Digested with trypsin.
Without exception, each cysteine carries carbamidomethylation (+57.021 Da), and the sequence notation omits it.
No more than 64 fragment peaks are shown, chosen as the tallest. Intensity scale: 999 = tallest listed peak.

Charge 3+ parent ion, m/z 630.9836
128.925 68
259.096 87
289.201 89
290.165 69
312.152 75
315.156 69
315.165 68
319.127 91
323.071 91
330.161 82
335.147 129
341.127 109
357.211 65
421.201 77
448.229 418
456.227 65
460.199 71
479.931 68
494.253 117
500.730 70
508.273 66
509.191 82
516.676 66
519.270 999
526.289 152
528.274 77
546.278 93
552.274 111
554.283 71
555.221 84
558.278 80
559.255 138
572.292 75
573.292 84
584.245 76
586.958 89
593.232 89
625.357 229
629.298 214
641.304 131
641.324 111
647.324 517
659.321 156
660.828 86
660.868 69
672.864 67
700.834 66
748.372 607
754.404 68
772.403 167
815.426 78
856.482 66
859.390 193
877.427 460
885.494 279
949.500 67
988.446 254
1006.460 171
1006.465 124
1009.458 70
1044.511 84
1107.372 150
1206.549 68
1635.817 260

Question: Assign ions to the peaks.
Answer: b3-H2O at 312.152, b3 at 330.161, y2 at 335.147, y3 at 448.229, y4 at 519.270, b5-H2O at 554.283, b5 at 572.292, b6-H2O at 641.324, y5 at 647.324, b6 at 659.321, y6 at 748.372, b7-H2O at 754.404, b7 at 772.403, y7-H2O at 859.390, y7 at 877.427, b8 at 885.494, y8-H2O at 988.446, y8 at 1006.460

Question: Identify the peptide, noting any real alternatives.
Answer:
1) VTELESLLEETQAICR (confidence 99%)

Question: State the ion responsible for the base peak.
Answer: At m/z 519.270: y4, corresponding to the last 4 residues (AICR), charge 1+.

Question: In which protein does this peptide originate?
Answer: Centrosomal protein of 85 kDa (CEP85, Q6P2H3), residues 513 to 528.